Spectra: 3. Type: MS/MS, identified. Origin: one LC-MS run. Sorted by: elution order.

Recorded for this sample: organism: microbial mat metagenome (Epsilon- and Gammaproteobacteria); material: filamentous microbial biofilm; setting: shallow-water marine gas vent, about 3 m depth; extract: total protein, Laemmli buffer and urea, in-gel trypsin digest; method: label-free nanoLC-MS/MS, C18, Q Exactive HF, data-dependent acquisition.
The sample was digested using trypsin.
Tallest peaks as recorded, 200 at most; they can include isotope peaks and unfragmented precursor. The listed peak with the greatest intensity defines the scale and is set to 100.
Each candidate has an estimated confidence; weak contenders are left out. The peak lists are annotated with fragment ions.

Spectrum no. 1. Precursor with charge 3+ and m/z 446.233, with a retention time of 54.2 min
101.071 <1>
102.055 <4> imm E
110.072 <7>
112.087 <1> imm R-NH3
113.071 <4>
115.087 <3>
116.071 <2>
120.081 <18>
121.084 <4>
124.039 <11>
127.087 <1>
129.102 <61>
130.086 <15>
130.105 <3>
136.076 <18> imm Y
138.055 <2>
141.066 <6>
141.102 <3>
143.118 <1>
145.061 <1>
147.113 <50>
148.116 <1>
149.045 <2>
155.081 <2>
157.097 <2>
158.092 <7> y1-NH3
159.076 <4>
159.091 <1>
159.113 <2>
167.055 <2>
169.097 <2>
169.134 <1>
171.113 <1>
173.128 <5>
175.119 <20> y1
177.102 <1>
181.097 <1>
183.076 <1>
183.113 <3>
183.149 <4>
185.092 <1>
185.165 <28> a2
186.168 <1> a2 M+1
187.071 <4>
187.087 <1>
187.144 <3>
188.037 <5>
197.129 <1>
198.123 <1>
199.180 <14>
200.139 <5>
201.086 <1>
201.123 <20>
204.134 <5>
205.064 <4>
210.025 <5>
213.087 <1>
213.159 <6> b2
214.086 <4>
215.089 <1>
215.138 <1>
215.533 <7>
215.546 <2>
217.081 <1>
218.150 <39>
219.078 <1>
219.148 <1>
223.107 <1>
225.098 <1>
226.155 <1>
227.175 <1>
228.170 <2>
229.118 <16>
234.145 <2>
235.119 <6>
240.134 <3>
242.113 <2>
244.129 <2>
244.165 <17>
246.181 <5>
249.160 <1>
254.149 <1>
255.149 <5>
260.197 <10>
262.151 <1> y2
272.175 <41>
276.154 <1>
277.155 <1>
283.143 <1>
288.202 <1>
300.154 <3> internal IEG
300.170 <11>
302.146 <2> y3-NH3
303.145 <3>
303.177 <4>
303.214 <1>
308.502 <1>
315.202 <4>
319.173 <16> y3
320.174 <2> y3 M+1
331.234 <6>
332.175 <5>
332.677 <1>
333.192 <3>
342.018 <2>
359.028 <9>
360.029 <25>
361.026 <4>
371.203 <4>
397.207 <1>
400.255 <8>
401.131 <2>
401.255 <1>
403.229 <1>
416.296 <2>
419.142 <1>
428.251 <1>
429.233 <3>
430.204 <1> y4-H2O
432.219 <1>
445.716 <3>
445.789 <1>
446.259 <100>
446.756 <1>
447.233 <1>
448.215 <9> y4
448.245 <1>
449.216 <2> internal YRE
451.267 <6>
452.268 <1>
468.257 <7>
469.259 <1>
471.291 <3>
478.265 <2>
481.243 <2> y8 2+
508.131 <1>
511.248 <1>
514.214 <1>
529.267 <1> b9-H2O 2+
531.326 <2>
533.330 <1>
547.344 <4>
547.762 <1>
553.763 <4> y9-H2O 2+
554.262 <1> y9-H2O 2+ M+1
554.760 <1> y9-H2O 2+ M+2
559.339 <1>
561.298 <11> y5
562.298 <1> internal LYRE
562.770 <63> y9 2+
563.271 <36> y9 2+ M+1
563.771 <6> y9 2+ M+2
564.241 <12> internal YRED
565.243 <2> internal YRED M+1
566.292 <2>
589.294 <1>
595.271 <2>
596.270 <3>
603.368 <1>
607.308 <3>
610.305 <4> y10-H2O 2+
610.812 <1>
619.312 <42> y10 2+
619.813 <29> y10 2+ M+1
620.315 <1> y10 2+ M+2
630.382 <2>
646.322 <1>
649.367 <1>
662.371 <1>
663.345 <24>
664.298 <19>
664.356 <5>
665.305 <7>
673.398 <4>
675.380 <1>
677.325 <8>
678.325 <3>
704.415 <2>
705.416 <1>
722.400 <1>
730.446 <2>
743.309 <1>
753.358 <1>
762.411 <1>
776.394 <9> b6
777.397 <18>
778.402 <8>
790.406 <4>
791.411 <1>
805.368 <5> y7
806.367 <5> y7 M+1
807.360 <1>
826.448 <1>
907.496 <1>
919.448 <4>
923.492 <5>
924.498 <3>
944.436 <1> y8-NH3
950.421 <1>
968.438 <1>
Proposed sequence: VLYREDIEGSR
How sure: very strong, 99%
Lower-ranked matches: n/a
Modified residues: none | Chemical formula: C57H93N17O20

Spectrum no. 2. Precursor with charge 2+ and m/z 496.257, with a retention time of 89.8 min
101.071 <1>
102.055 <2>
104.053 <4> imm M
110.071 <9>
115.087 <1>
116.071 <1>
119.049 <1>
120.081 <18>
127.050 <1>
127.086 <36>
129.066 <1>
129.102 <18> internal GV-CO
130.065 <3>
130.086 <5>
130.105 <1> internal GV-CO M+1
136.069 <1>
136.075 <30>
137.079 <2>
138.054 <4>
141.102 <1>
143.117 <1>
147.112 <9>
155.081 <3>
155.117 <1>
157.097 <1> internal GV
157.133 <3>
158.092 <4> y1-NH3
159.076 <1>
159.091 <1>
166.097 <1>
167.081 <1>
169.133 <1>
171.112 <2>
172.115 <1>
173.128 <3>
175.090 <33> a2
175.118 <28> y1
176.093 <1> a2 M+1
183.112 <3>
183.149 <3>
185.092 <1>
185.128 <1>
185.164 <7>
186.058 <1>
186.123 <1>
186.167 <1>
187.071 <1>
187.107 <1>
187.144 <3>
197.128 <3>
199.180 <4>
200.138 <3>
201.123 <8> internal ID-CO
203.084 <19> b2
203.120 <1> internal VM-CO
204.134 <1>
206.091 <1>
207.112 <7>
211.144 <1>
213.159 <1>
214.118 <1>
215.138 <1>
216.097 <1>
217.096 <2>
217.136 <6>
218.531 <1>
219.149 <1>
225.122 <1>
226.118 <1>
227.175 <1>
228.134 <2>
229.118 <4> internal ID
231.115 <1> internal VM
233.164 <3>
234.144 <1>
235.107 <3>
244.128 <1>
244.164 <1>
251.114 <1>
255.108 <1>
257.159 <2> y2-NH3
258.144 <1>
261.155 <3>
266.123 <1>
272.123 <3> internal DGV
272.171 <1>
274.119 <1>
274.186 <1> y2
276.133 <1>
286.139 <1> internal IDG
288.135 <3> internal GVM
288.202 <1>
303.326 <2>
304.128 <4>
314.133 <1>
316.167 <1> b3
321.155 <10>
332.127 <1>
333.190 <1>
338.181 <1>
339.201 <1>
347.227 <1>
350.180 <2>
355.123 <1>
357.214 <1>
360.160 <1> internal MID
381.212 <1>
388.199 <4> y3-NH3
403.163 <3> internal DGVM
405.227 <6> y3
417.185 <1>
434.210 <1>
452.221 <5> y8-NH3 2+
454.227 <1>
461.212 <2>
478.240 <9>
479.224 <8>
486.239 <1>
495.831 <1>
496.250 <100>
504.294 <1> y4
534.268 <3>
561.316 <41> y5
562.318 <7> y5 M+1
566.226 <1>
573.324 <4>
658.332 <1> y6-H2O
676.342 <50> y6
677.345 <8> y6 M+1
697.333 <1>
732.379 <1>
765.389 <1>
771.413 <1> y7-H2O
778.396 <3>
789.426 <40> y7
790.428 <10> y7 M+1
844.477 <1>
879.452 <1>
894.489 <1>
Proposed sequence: AMIDGVMVR
How sure: very strong, 99%
Lower-ranked matches: n/a
Modified residues: none | Chemical formula: C41H74N12O12S2

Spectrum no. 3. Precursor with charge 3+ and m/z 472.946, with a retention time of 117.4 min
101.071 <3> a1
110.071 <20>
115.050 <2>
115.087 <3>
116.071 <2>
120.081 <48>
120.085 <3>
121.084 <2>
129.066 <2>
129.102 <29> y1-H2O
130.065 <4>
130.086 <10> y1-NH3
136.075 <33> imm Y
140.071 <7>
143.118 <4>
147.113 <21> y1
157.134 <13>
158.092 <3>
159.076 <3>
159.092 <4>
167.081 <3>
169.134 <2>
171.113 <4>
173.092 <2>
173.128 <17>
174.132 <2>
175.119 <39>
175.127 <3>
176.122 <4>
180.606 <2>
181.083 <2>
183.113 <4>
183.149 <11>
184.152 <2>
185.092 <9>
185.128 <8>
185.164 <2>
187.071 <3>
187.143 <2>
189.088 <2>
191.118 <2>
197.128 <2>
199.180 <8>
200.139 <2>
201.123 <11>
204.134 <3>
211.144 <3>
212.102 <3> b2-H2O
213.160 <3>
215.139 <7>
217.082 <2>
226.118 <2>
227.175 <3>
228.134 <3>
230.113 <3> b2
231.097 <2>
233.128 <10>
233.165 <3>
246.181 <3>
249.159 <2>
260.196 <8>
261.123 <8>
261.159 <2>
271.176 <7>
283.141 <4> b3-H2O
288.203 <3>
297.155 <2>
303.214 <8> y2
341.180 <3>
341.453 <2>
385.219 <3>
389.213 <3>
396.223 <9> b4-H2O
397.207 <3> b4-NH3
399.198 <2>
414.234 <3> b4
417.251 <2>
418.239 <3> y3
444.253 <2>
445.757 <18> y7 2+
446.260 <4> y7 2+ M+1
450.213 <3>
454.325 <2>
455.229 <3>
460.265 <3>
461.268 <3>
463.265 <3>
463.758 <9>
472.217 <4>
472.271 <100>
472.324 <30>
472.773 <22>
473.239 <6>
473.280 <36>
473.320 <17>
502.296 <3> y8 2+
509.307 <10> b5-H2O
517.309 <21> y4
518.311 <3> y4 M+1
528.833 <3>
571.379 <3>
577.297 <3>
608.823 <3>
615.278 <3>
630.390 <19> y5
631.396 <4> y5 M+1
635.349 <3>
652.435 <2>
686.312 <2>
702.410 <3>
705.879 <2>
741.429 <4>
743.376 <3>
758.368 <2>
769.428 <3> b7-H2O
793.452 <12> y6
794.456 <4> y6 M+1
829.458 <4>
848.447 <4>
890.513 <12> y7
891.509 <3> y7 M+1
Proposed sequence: QTALIPYIVDRK
How sure: very strong, 99%
Lower-ranked matches: n/a
Modified residues: none | Chemical formula: C65H109N17O18